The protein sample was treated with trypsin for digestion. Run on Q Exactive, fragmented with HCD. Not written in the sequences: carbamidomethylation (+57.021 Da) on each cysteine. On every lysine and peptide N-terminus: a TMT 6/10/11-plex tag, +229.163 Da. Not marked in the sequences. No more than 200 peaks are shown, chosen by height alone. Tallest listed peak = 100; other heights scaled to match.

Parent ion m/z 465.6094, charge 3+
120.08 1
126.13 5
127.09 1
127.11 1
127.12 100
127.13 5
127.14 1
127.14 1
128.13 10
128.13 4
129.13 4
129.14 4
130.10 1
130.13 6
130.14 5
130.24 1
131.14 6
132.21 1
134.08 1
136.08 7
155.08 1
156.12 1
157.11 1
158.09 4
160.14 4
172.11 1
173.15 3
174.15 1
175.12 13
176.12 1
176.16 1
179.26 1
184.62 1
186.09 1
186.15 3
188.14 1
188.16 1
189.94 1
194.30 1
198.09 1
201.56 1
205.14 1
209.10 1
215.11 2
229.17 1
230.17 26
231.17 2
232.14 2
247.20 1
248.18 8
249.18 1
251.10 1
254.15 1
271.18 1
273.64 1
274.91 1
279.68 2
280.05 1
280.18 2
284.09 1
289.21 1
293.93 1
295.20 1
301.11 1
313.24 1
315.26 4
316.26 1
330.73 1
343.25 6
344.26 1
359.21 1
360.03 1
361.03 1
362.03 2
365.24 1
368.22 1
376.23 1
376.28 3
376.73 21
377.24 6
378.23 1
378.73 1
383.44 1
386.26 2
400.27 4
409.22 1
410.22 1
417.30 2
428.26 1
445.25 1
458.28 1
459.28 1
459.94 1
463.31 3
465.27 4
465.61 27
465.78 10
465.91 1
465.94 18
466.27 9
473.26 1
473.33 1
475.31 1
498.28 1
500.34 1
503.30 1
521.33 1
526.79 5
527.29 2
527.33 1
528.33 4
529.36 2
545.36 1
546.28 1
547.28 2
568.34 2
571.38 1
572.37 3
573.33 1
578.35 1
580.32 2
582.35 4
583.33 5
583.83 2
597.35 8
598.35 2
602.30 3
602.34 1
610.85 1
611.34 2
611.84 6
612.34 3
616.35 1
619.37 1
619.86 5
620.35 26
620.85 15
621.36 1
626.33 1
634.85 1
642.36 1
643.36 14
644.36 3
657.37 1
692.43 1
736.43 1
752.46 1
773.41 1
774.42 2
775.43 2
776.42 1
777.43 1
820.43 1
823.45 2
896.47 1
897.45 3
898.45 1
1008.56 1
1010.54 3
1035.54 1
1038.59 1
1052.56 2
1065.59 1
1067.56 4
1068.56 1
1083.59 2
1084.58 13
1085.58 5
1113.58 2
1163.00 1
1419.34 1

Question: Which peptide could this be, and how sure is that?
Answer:
* IGQDYKGR [0.99]

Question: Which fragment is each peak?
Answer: y(1) (175.12) | y(2) (232.14) | y(3)(2+) (295.20) | y(4) (752.46) | y(4)(2+) (376.73) | y(6)(2+) (498.28) | y(7) (1052.56) | y(7)(2+) (526.79) | b(1) (343.25) | b(2) (400.27) | b(3) (528.33) | b(4) (643.36) | b(6)(2+) (582.35) | b(7)(2+) (610.85) | y(1)-H2O (157.11) | y(1)-NH3 (158.09) | y(2)-NH3 (215.11) | y(3)-NH3 (572.37) | y(4)-NH3(2+) (368.22) | y(7)-NH3 (1035.54) | b(4)-NH3 (626.33) | b(6)-H2O(2+) (573.33) | b(7)-NH3(2+) (602.34) | a(1) (315.26) | a(3) (500.34) | precursor(3+) (465.61) | int. GQD (301.11) | int. YKG (578.35) | imm. Y (136.08) | intact tag (230.17) | tag reporter (126.13) | tag reporter (127.12) | tag reporter (127.13) | tag reporter (127.14) | tag reporter (128.13) | tag reporter (128.13) | tag reporter (129.13) | tag reporter (129.14) | tag reporter (130.13) | tag reporter (130.14) | tag reporter (131.14) | y(1) iso1 (176.12) | intact tag iso1 (231.17) | a(1) iso1 (316.26) | b(1) iso1 (344.26) | y(4)(2+) iso1 (377.24) | precursor(3+) iso1 (465.94) | precursor(3+) iso2 (466.27) | y(7)(2+) iso1 (527.29) | b(4) iso1 (644.36)

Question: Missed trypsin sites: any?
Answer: Cleavage was missed after K6, for a total of 1.

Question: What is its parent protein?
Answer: Versican core protein (VCAN, P13611), residues 93 to 100.